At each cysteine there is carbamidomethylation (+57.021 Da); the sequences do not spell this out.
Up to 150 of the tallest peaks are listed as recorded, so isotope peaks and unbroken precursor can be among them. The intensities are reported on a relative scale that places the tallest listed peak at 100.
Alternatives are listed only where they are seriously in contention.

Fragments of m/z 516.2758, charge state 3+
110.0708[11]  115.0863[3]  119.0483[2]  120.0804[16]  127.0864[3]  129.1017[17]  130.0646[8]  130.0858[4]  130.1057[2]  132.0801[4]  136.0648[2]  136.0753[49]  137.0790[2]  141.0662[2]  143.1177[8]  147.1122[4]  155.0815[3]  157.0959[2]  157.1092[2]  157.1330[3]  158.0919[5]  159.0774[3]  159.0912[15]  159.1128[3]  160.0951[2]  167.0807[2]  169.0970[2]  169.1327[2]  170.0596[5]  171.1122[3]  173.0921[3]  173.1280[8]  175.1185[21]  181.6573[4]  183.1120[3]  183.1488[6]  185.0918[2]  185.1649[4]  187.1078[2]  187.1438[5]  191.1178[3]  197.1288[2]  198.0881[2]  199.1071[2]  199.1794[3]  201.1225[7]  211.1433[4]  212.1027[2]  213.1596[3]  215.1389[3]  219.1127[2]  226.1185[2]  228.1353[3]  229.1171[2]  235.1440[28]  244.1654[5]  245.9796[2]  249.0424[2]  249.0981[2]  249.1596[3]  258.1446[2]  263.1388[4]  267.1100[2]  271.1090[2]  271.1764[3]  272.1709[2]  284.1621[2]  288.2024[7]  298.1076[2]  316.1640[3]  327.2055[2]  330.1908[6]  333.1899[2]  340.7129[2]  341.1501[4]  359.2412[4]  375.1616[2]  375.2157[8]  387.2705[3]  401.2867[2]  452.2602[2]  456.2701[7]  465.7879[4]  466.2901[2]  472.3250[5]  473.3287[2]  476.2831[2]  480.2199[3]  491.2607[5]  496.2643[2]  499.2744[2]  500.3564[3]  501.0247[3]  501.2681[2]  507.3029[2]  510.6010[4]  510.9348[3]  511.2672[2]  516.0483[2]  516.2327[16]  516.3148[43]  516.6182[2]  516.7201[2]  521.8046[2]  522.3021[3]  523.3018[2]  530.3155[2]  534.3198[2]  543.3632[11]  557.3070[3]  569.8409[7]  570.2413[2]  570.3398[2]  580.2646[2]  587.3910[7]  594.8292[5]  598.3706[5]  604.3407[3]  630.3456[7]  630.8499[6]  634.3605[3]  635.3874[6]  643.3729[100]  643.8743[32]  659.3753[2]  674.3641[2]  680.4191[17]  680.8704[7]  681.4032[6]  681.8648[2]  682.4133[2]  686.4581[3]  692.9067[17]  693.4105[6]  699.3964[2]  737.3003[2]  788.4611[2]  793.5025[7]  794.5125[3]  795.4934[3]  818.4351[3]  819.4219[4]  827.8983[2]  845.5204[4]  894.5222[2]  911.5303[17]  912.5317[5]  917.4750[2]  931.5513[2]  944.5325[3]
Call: WTAEEHLHAIALR 99%
Modified residues: none
Theoretical neutral mass: 1545.8052 Da
Protein: Putative acyl-[acyl-carrier-protein] desaturase DesA2 (desA2, P9WNZ5)
Protein's organism: Mycobacterium tuberculosis
Order taken from the database: none
Peak identities: 110.0708 immonium H; 157.1092 y1-H2O+; 158.0919 y1-NH3+; 159.0912 immonium W; 160.0951 immonium W isotope; 175.1185 y1+; 271.1764 y2-NH3+; 288.2024 y2+; 340.7129 y6++; 359.2412 y3+; 465.7879 y8++; 466.2901 y8++ isotope; 472.3250 y4+; 473.3287 y4+ isotope; 510.6010 parent-NH3+++; 510.9348 parent-NH3+++ isotope; 511.2672 parent-NH3+++ 2nd isotope; 543.3632 y5+; 594.8292 y10++; 630.3456 y11++; 630.8499 y11++ isotope; 680.4191 y6+; 680.8704 y12++; 793.5025 y7+; 794.5125 y7+ isotope
Looks chimeric with: YVFARPPLLGTTGR (3+), giving 263.1388 b2+; 333.1899 y3+; 491.2607 y5+; 604.3407 y6+; 911.5303 y9+; 944.5325 b8+

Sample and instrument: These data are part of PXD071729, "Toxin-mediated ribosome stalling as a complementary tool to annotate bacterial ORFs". This sample is of Mycobacterium tuberculosis H37Rv origin. Digestion of the proteins employed trypsin. Which instrument? Orbitrap Eclipse.